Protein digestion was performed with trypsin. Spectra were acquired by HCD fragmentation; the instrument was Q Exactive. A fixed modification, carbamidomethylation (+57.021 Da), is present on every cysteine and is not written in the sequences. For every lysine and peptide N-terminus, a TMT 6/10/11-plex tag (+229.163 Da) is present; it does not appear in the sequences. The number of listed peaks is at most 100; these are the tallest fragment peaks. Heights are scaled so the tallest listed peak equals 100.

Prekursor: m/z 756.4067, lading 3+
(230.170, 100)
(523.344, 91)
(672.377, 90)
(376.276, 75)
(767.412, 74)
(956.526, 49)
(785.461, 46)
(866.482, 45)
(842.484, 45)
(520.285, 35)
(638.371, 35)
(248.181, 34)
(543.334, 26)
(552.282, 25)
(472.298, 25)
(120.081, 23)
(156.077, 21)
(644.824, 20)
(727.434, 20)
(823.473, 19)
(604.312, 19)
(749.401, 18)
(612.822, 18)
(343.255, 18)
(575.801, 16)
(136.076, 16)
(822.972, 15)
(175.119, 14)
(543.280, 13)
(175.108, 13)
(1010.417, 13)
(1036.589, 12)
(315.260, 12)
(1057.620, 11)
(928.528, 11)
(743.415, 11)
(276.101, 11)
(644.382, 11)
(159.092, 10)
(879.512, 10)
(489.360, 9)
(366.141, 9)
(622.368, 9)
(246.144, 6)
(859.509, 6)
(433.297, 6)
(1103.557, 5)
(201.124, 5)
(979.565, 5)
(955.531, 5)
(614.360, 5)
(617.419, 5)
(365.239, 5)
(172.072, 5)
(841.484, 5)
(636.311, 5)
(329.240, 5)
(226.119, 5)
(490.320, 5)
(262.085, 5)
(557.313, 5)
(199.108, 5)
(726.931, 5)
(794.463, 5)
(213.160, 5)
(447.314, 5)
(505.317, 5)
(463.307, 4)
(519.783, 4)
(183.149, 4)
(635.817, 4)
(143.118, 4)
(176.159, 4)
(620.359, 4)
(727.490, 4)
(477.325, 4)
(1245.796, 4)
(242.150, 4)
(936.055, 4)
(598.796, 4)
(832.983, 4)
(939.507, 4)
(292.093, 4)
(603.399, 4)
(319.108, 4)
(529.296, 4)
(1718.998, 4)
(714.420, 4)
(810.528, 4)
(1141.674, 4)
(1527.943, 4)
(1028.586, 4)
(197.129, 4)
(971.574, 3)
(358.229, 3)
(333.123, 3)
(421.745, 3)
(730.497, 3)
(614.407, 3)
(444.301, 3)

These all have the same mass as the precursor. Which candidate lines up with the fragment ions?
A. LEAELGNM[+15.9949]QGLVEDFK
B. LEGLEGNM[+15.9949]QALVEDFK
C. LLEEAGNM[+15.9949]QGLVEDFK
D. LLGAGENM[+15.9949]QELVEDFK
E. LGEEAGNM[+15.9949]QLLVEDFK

A; LEAELGNM[+15.9949]QGLVEDFK. How many b and y ions match? 15 for A, 8 for B, 13 for C, 7 for D and 7 for E.

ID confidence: confident
What each peak is: 376.276 = y1 +K | 523.344 = y2 +F | 638.371 = y3 +D | 767.412 = y4 +E | 866.482 = y5 +V | 979.565 = y6 +L | 1036.589 = y7 +G | 343.255 = b1 +L | 472.298 = b2 +E | 543.334 = b3 +A | 672.377 = b4 +E | 785.461 = b5 +L | 842.484 = b6 +G | 956.526 = b7 +N | 1103.557 = b8 +M[+15.9949] | 620.359 = y3-H2O | 749.401 = y4-H2O | 939.507 = b7-NH3 | 315.260 = a1 | 444.301 = a2 | 644.382 = a4 | 928.528 = a7 | 172.072 = int(GN) | 213.160 = int(LV) | 262.085 = int(NM[+15.9949]) | 276.101 = int(M[+15.9949]Q) | 319.108 = int(GNM[+15.9949]) | 333.123 = int(M[+15.9949]QG) | 120.081 = immonium F | 230.170 = intact tag